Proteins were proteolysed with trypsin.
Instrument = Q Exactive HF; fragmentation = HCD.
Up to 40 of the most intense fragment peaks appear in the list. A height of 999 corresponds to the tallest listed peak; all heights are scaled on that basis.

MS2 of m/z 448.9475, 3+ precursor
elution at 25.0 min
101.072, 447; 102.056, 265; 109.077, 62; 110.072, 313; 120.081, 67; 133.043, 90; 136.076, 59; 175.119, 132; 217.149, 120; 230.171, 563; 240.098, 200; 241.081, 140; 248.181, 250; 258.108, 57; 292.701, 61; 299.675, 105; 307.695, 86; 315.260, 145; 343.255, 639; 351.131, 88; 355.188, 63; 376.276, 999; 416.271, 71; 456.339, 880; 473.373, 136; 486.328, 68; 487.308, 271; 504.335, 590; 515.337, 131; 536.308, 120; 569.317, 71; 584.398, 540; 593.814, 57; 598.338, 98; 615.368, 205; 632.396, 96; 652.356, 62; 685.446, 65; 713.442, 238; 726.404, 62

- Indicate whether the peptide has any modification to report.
  Yes, the peptide has a TMT 6/10/11-plex tag on the N-terminus and a TMT 6/10/11-plex tag on K7.

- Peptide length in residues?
  Residues: 7.

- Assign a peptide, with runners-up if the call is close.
  [+229.1629]-IIQEQQK[+229.1629], near certain

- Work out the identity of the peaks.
  101.072 [Imm-Q], 102.056 [Imm-E], 230.171 [intact tag], 240.098 [int(QE-H2O)], 258.108 [int(QE)], 315.260 [a1], 343.255 [b1], 376.276 [y1], 456.339 [b2], 486.328 [y2-H2O], 487.308 [y2-NH3], 504.335 [y2], 584.398 [b3], 615.368 [y3-NH3], 632.396 [y3], 685.446 [a4], 713.442 [b4]

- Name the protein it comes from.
  Synaptotagmin-like protein 4 (Sytl4, Q8VHQ7), residues 171 to 177.